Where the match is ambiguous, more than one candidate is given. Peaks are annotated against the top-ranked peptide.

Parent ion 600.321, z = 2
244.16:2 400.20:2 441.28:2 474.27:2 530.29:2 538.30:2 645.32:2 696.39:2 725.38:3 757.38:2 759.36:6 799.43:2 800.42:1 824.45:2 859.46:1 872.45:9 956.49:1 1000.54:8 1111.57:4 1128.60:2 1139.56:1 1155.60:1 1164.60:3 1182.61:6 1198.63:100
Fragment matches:
244.16 y2
530.29 y5
645.32 y6
759.36 y7
872.45 y8
1000.54 y9
1128.60 y10
441.28 b4
757.38 b7
956.49 b9
1111.57 y10-NH3
538.30 b5-NH3
Top candidate: AQKLNDSQAPK
Est. probability: 0.99
Share of listed intensity explained: 25%
Bond coverage: 8 of 10
Source protein: Immunoglobulin G-binding protein A (spa, P38507)
Residues: 82-92
Protein's organism: Staphylococcus aureus
Observed mass: 1198.627 Da
Cleavage: one end was not made by the enzyme
Residues whose order the peaks leave open: Q8-A9, P10-K11

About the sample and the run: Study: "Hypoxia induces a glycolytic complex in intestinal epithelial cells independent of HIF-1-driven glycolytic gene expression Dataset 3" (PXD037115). This sample is of Homo sapiens origin. Recorded for this sample: strain: Caco-2; material: cells. Enzyme used for proteolysis: trypsin. The mass spectrometer was Q Exactive. These are deconvoluted peaks, so an ion of higher charge, the precursor included, can appear at its 1+ m/z.